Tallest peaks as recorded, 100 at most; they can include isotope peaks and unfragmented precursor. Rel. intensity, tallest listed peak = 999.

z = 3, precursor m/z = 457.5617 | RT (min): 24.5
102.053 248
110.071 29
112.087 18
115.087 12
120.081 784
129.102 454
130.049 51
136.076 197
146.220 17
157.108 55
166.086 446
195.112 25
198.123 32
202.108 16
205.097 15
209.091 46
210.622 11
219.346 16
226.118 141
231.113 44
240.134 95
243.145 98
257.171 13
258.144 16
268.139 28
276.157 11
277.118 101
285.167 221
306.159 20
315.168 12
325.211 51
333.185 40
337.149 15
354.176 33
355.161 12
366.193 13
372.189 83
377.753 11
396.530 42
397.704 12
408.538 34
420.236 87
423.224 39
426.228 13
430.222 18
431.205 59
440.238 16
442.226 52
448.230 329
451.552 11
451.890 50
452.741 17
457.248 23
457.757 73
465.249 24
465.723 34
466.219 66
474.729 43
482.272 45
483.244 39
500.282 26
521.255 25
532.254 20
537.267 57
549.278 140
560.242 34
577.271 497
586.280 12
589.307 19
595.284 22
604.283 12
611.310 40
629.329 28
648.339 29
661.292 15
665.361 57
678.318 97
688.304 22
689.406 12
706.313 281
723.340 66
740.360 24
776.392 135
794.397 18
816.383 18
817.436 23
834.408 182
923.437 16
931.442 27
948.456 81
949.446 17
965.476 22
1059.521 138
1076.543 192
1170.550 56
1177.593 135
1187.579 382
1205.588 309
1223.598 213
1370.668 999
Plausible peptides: {"RQYEEKNKEF": "near certain, 99%"}
Formula: C60H91N17O20; Monoisotopic mass: 1369.6626 Da; Matched intensity: 74%
Peak assignments: 166.086 y1 | 423.224 y3 | 537.267 y4 | 665.361 y5 | 333.185 y5++ | 794.397 y6 | 397.704 y6++ | 923.437 y7 | 285.167 b2 | 448.230 b3 | 577.271 b4 | 706.313 b5 | 834.408 b6 | 948.456 b7 | 474.729 b7++ | 1076.543 b8 | 1205.588 b9 | 277.118 y2-H2O | 648.339 y5-NH3 | 776.392 y6-H2O | 268.139 b2-NH3 | 430.222 b3-H2O | 431.205 b3-NH3 | 560.242 b4-NH3 | 688.304 b5-H2O | 465.723 b7-H2O++ | 466.219 b7-NH3++ | 1059.521 b8-NH3 | 1187.579 b9-H2O | 257.171 a2 | 420.236 a3 | 549.278 a4 | 678.318 a5 | 1177.593 a9 | 451.552 p-H2O+++ | 451.890 p-NH3+++ | 1370.668 p | 240.134 internal EK-H2O | 243.145 internal KN | 258.144 internal EK | 354.176 internal EKN-H2O | 372.189 internal EKN | 500.282 internal EKNK | 112.087 imm. R-NH3 | 120.081 imm. F | 136.076 imm. Y

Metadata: Sample from Homo sapiens. Recorded for this sample: extract: MHC class I immunoprecipitated peptides. Proteolytic digestion was not part of the sample preparation. Instrument used: orbitrap.